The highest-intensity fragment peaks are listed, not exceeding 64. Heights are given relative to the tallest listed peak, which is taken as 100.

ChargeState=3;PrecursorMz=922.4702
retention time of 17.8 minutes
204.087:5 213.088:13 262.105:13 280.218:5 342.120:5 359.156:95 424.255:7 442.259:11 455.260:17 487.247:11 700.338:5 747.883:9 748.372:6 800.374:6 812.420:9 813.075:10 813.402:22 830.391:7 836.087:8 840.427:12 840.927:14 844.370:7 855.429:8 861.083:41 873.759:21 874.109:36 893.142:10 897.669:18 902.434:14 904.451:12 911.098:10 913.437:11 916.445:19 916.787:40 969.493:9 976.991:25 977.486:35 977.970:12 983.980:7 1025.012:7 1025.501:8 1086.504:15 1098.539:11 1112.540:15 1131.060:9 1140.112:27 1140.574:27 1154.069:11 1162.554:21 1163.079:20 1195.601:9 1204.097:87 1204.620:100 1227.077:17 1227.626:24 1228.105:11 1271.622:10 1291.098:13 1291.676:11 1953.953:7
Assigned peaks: 359.156 y3 | 1204.097 b21^2+ | 861.083 y22^3+ | 916.787 precursor-NH3^3+ | 977.486 b17^2+ iso1 | 976.991 b17^2+ | 813.402 y7 | 1162.554 y20^2+ | 916.445 precursor-H2O^3+ | 455.260 int PTQK | 1227.077 y21^2+ | 1086.504 b9 | 840.927 y15^2+ iso1 | 262.105 y2 | 840.427 y15^2+ | 487.247 y4 | 1154.069 y20-NH3^2+ | 442.259 b4 | 1271.622 b11 | 747.883 y13^2+ | 1195.601 b21-NH3^2+ | 1131.060 b20-H2O^2+ | 1025.501 b18^2+ | 1025.012 y18-NH3^2+ | 424.255 b4-H2O | 700.338 b6 | 342.120 y3-NH3
ID: AIKEEEEEKGKPRGEEIPTQKPDQ
Reliability: fairly confident
Alternatives: nothing close
Modifications: none; Molecular formula: C117H193N33O44; Theoretical neutral mass: 2764.3879 Da; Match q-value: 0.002; Protein match: cGMP-inhibited 3',5'-cyclic phosphodiesterase 3A (PDE3A, Q14432); Protein positions: 1118-1141; Organism: Homo sapiens; Observed mass: 2764.389 Da; Stretches of unproven order: A1-I2, E7-K9, G10-K11, P12-I17, T19-Q20, D23-Q24

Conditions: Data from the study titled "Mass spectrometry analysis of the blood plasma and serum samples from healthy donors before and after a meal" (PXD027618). Material from Homo sapiens was analysed. Sample conditions: material: blood serum; clinical group: healthy; extract: endogenous peptides (below 10 kDa ultrafiltrate, C18 desalted). Note that the peptides were measured with no protease digestion. The mass spectrometer used for acquisition was Q Exactive HF.